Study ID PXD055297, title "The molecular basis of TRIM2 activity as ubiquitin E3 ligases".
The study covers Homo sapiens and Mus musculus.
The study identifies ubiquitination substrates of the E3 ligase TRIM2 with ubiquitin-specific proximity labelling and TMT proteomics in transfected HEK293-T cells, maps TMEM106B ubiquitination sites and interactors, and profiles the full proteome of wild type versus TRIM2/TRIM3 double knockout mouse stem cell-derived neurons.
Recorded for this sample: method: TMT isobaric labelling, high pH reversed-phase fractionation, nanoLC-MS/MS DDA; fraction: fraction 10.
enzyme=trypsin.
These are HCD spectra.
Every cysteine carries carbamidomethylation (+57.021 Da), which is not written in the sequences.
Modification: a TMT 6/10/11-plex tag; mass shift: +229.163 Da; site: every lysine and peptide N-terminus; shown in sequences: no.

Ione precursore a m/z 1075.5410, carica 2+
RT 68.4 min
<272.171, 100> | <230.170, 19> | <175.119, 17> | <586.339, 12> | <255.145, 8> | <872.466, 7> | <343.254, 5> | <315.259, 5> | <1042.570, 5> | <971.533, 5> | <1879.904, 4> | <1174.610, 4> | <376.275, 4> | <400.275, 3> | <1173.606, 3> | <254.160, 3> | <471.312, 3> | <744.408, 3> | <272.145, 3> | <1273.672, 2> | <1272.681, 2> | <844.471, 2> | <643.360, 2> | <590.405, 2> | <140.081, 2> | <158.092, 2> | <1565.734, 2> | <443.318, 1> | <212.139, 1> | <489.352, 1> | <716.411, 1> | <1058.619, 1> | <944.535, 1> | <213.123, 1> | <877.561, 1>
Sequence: IGADGTQVAMVQFTDDPR
How sure: high, 99%
Competing matches: none
Modifications: only the fixed ones
Theoretical neutral mass: 2149.0677 Da
Error: -0.1 ppm
Backbone bonds with an ion: 13 of 17
Peak annotations: 175.119: y1 +R; 272.171: y2 +P; 343.254: b1 +I; 400.275: b2 +G; 471.312: b3 +A; 586.339: b4 +D; 643.360: b5 +G; 744.408: b6 +T; 872.466: b7 +Q; 971.533: b8 +V; 1042.570: b9 +A; 1173.606: b10 +M; 1272.681: b11 +V; 158.092: y1-17; 254.160: y2-18; 255.145: y2-17; 315.259: a1; 443.318: a3; 716.411: a6; 844.471: a7; 230.170: whole tag; 1174.610: b10+i